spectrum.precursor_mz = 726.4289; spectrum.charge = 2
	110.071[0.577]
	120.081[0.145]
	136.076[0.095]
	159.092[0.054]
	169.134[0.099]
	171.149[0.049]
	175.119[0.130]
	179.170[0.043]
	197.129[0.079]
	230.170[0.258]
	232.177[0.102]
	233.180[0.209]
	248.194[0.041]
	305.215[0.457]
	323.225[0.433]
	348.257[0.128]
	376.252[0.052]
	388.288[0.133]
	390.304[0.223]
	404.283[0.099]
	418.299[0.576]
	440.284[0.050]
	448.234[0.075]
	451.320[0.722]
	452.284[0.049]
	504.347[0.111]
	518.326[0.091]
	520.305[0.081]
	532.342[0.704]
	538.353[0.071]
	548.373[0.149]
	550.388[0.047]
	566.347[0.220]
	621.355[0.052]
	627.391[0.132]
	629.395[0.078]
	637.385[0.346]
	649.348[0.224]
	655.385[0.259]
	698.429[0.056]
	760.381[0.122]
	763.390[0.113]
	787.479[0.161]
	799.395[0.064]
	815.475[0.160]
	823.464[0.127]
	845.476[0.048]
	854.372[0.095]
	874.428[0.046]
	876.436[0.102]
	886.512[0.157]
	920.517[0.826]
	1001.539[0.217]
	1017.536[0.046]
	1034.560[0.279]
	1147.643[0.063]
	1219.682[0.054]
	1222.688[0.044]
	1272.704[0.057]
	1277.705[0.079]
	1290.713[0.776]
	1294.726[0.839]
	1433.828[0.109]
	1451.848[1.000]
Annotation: y1 +K(tmtpro) at 451.320, y2 +D at 566.347, y3 +A at 637.385, y4 +W at 823.464, y5 +P at 920.517, y6 +N at 1034.560, b1 +(tmtpro)-L at 418.299, b2 +N at 532.342, b3 +P at 629.395, b4 +W at 815.475, b5 +A at 886.512, b6 +D at 1001.539, y6-NH3 at 1017.536, a1 at 390.304, a2 at 504.347, a4 at 787.479, parent at 1451.848, imm(W) at 159.092, whole tag at 305.215
Proposed sequence: (tmtpro)-LNPWADK(tmtpro)
Confidence in the match: confident
Other candidates: none found
Mods: a TMTpro tag on the N-terminus and a TMTpro tag on K7 | Formula: C55[13C]14H108N12[15N]4O17 | Calculated monoisotopic mass: 1450.8429 Da | Error: +0.2 ppm | Bond coverage: 6 of 6 | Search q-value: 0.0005 | Species: Rattus norvegicus | Neutral mass: 1450.843 Da

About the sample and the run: The sample is from Rattus norvegicus. Sample conditions: material: hippocampus; time: aged (70 weeks old at start); tmt mix: ethanol gavage and water gavage rats; fraction: 13. Cleaved with trypsin. The measurements were made on Q Exactive HF.